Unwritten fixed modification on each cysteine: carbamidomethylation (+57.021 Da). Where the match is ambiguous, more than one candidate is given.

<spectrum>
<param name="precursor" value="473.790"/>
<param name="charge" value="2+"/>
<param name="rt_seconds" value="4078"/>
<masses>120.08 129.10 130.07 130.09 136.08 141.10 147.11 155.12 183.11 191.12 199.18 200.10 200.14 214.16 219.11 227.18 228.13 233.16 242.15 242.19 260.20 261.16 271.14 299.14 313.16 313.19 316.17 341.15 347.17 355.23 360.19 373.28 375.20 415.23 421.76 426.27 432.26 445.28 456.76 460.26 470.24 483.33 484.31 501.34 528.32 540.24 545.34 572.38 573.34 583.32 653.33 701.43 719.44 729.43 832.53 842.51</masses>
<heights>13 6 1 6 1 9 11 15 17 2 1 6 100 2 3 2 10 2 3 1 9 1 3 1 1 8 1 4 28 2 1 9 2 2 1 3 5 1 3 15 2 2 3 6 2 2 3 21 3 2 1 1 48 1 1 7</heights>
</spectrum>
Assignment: NIFAQLLK - 99%
Modifications: none
Chemical formula: C45H75N11O11
Theoretical neutral mass: 945.5648 Da
Explained intensity: 78%
From protein: NimC/NimA family protein (GQ588_07050, A0A857DJ74)
Position in protein: 48-55
Order not fixed by the main ion series: none
Annotation: imm(F) (120.08), y1-H2O (129.10), y1-NH3 (130.09), y1 (147.11), internal FA-CO (191.12), internal LL-CO (199.18), internal AQ (200.10), a2 (200.14), internal QL-CO (214.16), internal FA (219.11), internal LL (227.18), b2 (228.13), internal IF-CO (233.16), internal QL (242.15), y2-H2O (242.19), y2 (260.20), internal IF (261.16), internal AQL (313.19), internal FAQ (347.17), internal QLL (355.23), y3 (373.28), b3 (375.20), internal AQLL (426.27), internal IFAQ (460.26), y4-H2O (483.33), y4-NH3 (484.31), y4 (501.34), y5 (572.38), y6 (719.44), y7 (832.53)

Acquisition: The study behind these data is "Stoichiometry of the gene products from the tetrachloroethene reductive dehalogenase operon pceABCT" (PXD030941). organism=Dehalobacter restrictus. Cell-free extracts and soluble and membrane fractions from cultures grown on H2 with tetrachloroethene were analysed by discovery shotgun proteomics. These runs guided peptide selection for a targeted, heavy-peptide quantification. Protease for the digest: trypsin. Measured on Orbitrap Exploris 480 (HCD).